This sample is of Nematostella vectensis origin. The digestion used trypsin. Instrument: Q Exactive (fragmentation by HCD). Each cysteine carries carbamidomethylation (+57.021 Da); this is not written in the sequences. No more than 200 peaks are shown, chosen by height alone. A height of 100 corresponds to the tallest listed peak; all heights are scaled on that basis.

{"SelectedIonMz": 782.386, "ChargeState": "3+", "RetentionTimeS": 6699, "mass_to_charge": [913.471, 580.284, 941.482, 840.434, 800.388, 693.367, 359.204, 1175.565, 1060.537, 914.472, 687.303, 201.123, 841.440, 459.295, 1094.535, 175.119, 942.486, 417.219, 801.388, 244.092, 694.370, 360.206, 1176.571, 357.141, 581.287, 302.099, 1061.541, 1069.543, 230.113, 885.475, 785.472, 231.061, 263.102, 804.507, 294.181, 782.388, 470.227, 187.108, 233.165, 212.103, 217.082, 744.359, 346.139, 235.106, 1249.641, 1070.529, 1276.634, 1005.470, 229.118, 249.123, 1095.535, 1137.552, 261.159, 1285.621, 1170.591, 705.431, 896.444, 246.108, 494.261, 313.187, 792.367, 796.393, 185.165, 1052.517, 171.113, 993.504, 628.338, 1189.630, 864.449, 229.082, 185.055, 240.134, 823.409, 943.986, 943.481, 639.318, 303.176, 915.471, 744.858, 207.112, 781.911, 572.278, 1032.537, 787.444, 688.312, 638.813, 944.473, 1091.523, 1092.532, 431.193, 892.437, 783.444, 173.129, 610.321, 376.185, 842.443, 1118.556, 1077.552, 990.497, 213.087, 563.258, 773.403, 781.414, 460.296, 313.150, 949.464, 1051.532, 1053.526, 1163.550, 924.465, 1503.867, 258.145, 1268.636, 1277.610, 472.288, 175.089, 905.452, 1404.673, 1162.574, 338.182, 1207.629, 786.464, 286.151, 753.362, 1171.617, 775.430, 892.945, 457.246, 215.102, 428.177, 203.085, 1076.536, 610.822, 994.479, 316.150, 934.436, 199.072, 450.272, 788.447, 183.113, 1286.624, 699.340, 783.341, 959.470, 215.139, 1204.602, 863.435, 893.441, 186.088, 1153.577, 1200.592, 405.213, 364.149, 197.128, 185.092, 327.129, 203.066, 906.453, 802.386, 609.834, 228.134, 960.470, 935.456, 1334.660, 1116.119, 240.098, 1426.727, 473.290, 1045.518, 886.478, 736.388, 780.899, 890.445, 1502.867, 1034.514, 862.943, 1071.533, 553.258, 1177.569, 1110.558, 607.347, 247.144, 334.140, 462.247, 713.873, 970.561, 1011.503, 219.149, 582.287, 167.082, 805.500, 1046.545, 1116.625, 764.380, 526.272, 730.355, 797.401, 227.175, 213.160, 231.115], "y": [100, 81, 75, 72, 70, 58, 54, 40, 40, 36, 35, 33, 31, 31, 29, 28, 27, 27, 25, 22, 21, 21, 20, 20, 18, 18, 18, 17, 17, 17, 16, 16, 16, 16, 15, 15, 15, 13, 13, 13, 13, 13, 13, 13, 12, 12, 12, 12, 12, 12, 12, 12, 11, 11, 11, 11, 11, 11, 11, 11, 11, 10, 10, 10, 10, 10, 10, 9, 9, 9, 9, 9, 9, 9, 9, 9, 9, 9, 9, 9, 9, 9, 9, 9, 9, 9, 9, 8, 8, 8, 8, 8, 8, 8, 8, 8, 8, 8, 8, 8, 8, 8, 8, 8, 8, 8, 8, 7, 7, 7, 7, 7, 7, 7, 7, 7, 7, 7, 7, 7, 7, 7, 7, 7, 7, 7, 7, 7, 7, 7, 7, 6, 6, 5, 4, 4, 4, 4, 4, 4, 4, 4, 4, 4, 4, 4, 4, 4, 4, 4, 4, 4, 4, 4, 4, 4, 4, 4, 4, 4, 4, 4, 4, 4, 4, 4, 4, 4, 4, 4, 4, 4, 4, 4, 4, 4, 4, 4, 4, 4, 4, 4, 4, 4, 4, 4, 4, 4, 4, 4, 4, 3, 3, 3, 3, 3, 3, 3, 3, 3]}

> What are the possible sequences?
NSVRDDIIFDTQTFIYNQR
Posterior probability: 0.99

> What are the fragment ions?
mz,ion
175.12,y1
303.18,y2
417.22,y3
580.28,y4
693.37,y5
840.43,y6
941.48,y7
1069.54,y8
1170.59,y9
1285.62,y10
457.25,b4
572.28,b5
687.30,b6
800.39,b7
913.47,b8
1060.54,b9
1175.57,b10
638.81,b11(2+)
1404.67,b12
753.36,b13(2+)
286.15,y2-NH3
563.26,y4-NH3
823.41,y6-NH3
924.47,y7-NH3
1051.53,y8-H2O
1052.52,y8-NH3
526.27,y8-H2O(2+)
764.38,y12-H2O(2+)
185.06,b2-NH3
896.44,b8-NH3
744.36,b13-H2O(2+)
885.48,a8
782.39,precursor(3+)
187.11,SV internal
199.07,DT-H2O internal
201.12,DI-CO internal
203.07,DD-CO internal
212.10,TQ-H2O internal
217.08,DT internal
227.18,II internal
229.12,DI internal
230.11,TQ internal
231.06,DD internal
233.17,IF-CO internal
235.11,FD-CO internal
249.12,TF internal
261.16,IF internal
263.10,FD internal
346.14,FDT-H2O internal
364.15,FDT internal
376.19,IFD internal
231.12,TQ internal iso1
581.29,y4 iso1
582.29,y4 iso2
639.32,b11(2+) iso1
688.31,b6 iso1
694.37,y5 iso1
744.86,b13-H2O(2+) iso1
801.39,b7 iso1
802.39,b7 iso2
841.44,y6 iso1
842.44,y6 iso2
886.48,a8 iso1
914.47,b8 iso1
915.47,b8 iso2
942.49,y7 iso1
943.48,y7 iso2
1053.53,y8-NH3 iso1
1061.54,b9 iso1
1176.57,b10 iso1
1177.57,b10 iso2
1286.62,y10 iso1

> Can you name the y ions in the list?
y1, y2, y3, y4, y5, y6, y7, y8, y9 and y10.